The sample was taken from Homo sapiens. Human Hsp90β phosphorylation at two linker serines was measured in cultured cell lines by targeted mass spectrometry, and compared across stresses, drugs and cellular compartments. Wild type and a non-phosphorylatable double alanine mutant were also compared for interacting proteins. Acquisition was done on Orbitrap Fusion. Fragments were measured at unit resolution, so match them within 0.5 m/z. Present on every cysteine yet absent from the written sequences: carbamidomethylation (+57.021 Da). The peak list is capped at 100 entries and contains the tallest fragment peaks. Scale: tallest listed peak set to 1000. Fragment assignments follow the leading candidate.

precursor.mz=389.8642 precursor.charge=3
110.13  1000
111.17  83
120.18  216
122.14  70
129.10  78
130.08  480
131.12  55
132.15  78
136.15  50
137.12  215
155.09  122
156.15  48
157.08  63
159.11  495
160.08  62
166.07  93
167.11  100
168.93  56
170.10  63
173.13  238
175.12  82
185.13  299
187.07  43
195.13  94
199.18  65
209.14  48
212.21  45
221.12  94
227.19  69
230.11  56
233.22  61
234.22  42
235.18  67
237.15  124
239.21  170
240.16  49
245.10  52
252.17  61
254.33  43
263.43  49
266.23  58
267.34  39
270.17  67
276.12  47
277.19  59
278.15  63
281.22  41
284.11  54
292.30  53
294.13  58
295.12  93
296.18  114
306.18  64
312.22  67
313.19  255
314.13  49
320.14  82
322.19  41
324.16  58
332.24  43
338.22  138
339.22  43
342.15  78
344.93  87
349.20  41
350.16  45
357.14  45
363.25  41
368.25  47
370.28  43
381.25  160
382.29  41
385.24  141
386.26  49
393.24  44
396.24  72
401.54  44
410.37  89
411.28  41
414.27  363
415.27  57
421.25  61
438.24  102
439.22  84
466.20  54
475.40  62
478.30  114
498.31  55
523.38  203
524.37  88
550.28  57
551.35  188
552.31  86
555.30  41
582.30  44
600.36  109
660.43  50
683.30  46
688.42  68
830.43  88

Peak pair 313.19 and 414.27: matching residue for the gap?
They sit 101.08 apart, and that matches threonine (T) (residue mass 101.05).

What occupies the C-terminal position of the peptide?
Arginine, i.e. R.

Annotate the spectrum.
185.13 → y1 +R(+10.01)
313.19 → y2 +Q
414.27 → y3 +T
600.36 → y4 +W
830.43 → y6 +TE
338.22 → b3 +TVH
167.11 → y1-H2O
296.18 → y2-NH3
396.24 → y3-H2O
320.14 → b3-H2O
173.13 → a2
110.13 → Imm-H
159.11 → Imm-W
415.27 → y3 iso1

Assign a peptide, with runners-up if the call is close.
TVHTEWTQR(+10.01)
Match probability: 0.98
Runners-up: none in contention

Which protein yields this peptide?
Acylamino-acid-releasing enzyme (APEH, P13798), residues 45 to 53.

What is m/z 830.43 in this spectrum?
The ion at m/z 830.43 is y6, corresponding to the last 6 residues (TEWTQR), charge 1+.

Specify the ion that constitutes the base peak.
m/z 110.13 is labelled Imm-H, which refers to the immonium ion of histidine.

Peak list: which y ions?
y1, y2, y3, y4 and y6.